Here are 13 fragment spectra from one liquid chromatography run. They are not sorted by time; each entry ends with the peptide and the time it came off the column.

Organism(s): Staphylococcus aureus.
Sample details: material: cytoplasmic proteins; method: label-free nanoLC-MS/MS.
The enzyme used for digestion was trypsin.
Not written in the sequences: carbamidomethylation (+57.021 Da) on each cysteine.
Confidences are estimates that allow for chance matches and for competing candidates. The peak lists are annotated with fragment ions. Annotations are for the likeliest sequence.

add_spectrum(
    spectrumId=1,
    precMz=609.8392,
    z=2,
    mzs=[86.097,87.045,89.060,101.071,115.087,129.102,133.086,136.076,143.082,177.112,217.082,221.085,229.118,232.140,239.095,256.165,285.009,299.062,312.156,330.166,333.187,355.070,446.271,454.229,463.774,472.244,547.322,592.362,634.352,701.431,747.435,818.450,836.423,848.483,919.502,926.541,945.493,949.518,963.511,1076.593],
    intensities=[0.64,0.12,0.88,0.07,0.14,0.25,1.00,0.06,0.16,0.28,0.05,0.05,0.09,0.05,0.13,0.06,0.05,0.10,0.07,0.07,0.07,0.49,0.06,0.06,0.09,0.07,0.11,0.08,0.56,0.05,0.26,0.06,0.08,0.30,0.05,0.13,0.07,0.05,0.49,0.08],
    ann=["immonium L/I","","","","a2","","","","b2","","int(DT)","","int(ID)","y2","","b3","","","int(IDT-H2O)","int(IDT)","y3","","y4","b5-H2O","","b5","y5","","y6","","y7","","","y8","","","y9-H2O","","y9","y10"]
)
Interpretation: AAIDTLSTLTGR, 99%
Recorded at 103.1 min

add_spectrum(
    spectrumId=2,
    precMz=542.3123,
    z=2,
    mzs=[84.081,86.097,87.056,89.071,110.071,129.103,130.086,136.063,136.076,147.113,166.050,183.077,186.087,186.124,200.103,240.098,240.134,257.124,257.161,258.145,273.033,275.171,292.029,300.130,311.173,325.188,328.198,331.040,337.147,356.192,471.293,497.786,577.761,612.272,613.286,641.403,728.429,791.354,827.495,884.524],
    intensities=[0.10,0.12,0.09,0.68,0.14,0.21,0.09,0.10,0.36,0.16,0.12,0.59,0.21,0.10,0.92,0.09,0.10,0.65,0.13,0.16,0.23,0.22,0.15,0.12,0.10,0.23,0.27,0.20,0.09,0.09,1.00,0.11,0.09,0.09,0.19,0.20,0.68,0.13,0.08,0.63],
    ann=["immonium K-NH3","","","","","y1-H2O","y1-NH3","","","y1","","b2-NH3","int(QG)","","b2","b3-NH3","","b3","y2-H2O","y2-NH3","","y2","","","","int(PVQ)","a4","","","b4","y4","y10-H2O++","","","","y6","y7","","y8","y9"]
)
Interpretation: AQGVSVAPVQK, 99%
Recorded at 44.3 min

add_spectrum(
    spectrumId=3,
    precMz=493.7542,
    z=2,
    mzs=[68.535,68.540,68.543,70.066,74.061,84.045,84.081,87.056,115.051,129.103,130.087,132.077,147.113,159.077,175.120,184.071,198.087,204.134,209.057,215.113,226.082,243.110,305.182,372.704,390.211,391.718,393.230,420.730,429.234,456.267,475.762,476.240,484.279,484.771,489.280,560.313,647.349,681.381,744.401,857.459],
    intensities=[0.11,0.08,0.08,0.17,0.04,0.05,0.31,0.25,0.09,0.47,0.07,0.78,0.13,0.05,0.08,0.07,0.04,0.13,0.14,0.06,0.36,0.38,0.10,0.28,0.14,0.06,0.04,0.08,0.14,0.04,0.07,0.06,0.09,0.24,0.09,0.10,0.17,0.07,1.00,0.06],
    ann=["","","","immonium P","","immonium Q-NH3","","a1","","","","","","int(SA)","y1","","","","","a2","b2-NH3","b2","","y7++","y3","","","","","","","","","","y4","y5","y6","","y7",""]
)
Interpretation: NQPSAVSQR, 99%
Recorded at 20.7 min

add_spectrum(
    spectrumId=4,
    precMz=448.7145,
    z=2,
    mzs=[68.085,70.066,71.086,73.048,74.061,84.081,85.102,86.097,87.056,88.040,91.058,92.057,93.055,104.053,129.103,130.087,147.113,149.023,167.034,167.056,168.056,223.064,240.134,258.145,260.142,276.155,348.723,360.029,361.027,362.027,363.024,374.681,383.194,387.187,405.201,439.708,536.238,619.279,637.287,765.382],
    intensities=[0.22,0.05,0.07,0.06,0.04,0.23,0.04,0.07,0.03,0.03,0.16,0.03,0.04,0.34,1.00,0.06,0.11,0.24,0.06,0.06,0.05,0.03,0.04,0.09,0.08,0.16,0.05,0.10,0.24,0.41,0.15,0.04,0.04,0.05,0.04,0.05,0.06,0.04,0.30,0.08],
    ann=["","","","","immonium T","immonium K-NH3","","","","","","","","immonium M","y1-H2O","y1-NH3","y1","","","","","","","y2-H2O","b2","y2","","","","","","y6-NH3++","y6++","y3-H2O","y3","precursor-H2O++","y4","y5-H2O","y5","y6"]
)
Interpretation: MKTMEEK, 99%
Recorded at 23.4 min

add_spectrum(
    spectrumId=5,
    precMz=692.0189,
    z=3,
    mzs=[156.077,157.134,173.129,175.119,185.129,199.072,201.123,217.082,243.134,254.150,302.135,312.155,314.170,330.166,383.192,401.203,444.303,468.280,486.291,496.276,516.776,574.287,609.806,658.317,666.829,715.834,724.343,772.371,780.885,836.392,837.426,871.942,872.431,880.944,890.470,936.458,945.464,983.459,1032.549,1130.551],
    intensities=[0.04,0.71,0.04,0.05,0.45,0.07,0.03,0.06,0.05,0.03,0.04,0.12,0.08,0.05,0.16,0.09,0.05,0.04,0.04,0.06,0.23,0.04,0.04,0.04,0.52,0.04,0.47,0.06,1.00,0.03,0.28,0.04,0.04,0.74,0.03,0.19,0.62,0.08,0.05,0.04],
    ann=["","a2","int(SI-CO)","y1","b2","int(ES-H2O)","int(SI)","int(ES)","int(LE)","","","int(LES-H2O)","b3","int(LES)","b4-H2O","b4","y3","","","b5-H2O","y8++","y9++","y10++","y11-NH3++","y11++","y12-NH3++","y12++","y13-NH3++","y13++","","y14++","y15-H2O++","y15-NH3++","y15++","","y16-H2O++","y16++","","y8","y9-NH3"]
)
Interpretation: ALESIIDNADETTQERLR, 99%
Recorded at 117.4 min

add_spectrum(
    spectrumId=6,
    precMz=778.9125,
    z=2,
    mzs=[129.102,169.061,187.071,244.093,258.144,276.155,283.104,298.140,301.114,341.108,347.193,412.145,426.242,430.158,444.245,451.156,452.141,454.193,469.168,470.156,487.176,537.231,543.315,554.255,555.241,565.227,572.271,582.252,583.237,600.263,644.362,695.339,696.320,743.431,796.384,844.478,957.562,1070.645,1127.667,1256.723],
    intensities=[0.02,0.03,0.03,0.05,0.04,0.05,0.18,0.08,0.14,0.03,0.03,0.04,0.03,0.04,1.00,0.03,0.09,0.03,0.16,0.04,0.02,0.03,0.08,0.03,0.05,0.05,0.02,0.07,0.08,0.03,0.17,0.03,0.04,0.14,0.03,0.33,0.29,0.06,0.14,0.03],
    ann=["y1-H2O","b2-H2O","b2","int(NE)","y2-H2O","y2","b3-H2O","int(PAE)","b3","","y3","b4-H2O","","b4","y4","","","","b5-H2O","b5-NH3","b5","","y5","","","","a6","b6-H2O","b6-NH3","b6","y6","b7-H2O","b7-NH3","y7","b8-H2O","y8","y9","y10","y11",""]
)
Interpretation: EGNEGLLTVTVPAEK, 99%
Recorded at 101.4 min

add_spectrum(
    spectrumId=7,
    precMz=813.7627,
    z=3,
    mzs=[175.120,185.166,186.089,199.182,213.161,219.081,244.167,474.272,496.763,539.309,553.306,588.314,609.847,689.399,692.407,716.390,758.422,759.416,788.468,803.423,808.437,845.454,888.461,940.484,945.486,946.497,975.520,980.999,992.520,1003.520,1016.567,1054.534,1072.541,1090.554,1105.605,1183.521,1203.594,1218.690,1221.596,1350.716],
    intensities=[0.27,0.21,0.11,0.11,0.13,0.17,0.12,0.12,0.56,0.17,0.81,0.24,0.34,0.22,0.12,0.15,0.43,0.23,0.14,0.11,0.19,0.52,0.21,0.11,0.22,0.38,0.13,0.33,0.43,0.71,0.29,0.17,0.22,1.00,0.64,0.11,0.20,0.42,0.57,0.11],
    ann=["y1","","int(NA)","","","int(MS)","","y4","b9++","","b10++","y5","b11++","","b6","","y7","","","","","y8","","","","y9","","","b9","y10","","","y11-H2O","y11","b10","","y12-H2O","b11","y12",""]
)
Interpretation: KLAHEINADLIMSGTSGLNAVER, 99%
Recorded at 140.7 min

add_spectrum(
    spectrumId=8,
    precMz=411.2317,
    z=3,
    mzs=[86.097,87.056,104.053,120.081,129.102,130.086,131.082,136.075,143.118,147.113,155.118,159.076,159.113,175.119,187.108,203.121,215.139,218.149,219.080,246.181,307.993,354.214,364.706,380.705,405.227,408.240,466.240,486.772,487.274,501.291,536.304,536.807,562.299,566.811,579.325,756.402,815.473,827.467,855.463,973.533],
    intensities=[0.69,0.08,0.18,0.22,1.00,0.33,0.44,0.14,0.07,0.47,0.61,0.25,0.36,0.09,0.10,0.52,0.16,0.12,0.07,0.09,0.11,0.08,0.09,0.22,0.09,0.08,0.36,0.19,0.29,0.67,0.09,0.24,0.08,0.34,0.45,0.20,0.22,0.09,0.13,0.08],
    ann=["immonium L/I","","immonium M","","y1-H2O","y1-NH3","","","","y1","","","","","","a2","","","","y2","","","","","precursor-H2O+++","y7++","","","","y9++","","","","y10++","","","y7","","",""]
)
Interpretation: VMSVGDRQLVK, 99%
Recorded at 72.3 min

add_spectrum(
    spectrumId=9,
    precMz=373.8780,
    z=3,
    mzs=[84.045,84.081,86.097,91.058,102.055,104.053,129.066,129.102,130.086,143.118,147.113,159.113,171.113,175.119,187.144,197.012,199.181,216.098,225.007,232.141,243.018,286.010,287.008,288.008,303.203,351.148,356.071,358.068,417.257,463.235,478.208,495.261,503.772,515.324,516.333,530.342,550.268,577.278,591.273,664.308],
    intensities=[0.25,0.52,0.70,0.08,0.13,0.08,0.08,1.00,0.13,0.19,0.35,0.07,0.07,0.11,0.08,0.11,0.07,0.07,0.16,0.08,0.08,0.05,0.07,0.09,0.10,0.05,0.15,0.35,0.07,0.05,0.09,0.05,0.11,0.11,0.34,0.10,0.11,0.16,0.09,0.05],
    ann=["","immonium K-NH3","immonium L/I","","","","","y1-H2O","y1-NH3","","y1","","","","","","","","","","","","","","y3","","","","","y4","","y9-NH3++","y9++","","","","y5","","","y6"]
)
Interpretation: IKTLNSCGVK, 99%
Recorded at 45.1 min

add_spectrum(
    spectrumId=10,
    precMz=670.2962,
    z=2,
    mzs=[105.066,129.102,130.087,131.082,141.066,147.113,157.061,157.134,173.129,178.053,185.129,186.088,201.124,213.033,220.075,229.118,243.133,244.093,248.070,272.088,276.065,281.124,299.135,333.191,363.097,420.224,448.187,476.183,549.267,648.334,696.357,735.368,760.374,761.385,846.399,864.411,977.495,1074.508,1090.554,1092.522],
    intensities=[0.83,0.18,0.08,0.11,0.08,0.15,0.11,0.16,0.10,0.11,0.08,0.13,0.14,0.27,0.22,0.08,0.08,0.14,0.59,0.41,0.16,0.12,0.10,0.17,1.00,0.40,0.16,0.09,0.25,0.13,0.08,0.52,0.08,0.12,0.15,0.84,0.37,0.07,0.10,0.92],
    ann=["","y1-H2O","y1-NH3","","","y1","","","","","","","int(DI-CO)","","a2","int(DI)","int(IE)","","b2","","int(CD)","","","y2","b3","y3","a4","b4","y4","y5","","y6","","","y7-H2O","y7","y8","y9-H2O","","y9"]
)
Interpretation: SCDIESVESWK, 99%
Recorded at 94.8 min

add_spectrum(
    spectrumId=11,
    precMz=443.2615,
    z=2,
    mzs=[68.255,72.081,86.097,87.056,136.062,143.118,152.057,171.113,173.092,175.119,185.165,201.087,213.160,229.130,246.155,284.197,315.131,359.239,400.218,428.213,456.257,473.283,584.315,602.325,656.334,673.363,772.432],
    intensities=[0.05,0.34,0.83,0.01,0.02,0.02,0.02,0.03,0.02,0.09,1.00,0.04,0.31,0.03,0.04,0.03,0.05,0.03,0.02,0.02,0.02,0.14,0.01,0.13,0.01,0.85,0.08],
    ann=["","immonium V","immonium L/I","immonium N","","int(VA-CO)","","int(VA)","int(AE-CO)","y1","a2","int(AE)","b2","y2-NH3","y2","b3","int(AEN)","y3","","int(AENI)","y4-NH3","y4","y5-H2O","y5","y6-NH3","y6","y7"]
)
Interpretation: LVAENIAR, 99%
Recorded at 52.7 min

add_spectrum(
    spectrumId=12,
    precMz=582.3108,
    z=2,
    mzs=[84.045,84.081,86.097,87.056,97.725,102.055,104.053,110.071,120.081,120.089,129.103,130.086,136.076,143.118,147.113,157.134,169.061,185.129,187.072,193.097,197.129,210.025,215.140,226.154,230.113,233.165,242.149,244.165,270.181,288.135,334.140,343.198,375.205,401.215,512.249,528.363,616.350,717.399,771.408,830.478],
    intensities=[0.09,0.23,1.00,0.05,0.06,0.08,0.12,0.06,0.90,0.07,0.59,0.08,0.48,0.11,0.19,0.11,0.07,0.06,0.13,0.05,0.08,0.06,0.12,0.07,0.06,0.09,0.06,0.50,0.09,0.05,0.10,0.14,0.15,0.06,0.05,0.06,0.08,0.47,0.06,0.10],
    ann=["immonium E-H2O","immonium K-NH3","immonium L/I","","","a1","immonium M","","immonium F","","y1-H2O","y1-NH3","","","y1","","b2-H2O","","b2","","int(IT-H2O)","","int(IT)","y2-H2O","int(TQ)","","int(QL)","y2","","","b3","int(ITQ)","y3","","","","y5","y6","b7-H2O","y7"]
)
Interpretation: EGFITQLMPK, 99%
Recorded at 124.6 min

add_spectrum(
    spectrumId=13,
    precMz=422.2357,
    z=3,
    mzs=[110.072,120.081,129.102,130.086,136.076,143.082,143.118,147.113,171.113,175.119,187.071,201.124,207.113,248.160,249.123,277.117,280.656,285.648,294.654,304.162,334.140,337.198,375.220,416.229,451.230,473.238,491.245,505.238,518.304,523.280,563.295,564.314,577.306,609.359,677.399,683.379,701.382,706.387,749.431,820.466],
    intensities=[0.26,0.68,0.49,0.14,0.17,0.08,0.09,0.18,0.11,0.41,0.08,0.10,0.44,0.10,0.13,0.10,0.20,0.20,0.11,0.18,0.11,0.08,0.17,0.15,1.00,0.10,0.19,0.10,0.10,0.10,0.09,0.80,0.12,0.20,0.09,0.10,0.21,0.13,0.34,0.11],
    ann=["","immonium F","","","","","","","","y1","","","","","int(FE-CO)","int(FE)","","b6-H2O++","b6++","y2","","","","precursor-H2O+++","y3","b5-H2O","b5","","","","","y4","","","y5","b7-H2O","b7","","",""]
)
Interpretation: TSKSSPLIFER, 99%
Recorded at 89.0 min